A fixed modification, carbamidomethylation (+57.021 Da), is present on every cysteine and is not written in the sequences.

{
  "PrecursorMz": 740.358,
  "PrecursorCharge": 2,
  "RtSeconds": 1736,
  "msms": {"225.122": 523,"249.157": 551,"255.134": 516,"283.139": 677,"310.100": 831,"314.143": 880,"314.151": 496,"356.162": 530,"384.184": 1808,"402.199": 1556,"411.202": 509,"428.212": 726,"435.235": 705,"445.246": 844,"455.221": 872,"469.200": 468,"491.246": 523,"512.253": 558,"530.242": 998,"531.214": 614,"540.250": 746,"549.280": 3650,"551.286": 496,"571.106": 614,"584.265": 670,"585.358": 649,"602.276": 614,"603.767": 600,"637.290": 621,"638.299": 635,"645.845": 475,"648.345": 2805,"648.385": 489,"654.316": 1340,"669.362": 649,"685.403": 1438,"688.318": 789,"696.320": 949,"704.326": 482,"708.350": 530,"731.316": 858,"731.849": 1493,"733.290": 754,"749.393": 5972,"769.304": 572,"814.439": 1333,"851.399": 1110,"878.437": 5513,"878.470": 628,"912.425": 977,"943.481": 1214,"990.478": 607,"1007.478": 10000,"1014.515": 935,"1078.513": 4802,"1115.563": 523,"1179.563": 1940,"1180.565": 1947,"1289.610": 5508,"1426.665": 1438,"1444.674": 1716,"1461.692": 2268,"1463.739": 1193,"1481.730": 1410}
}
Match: ATQTAEETVNM(ox)IR [0.99]
Elemental formula: C59H102N18O24S
Theoretical neutral mass: 1478.7035 Da
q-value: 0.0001
Neutral mass: 1478.701 Da
What each peak is: b3-H2O at 283.139; b4-H2O at 384.184; b4 at 402.199; y3 at 435.235; b5-H2O at 455.221; y4 at 549.280; b6-H2O at 584.265; b6 at 602.276; y5 at 648.345; y11²⁺ at 654.316; y12-NH3²⁺ at 696.320; b7 at 731.316; precursor-NH3²⁺ at 731.849; y6 at 749.393; y7-CH4SO at 814.439; y7 at 878.437; y8-CH4SO at 943.481; y8 at 1007.478; y9-CH4SO at 1014.515; y9 at 1078.513; y10-CH4SO at 1115.563; y10 at 1179.563; y10 isotope at 1180.565; y11-H2O at 1289.610

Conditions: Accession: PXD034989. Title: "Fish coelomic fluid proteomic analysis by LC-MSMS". The sample was digested using trypsin. The instrument used was timsTOF Pro.